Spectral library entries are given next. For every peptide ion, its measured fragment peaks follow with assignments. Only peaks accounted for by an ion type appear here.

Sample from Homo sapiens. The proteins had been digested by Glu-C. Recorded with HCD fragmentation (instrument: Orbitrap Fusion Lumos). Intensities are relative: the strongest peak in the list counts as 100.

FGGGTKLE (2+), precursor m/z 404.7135
74.0602 1 (T immonium)
84.0446 3 (E-H2O immonium)
84.0810 16 (K-NH3 immonium)
86.0966 9 (L/I immonium)
102.0551 2 (E immonium)
120.0810 100 (F immonium)
130.0500 3 (y1-H2O)
148.0606 5 (y1)
177.1024 10 (a2)
205.0974 9 (b2)
212.1396 2 (int(TK-H2O))
230.1502 5 (int(TK))
261.1449 1 (y2)
273.1197 4 (int(GGGT))
389.2402 5 (y3)
490.2876 1 (y4)
547.3092 2 (y5)
604.3304 5 (y6)
661.3523 14 (y7)
Confidence: secure, 99%

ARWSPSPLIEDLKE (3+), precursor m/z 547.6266
102.0552 14 (E immonium)
130.0501 20 (y1-H2O)
148.0607 100 (y1)
276.1559 17 (y2)
358.1618 14 (int(IED))
391.7016 15 (b7^2)
478.7693 12 (y8^2)
501.2573 19 (b4)
633.3102 19 (y5)
657.3478 12 (a6)
667.3316 27 (b6-H2O)
685.3423 49 (b6)
746.3929 27 (y6)
859.4771 13 (y7)
895.4785 33 (b8)
Confidence: secure, 99%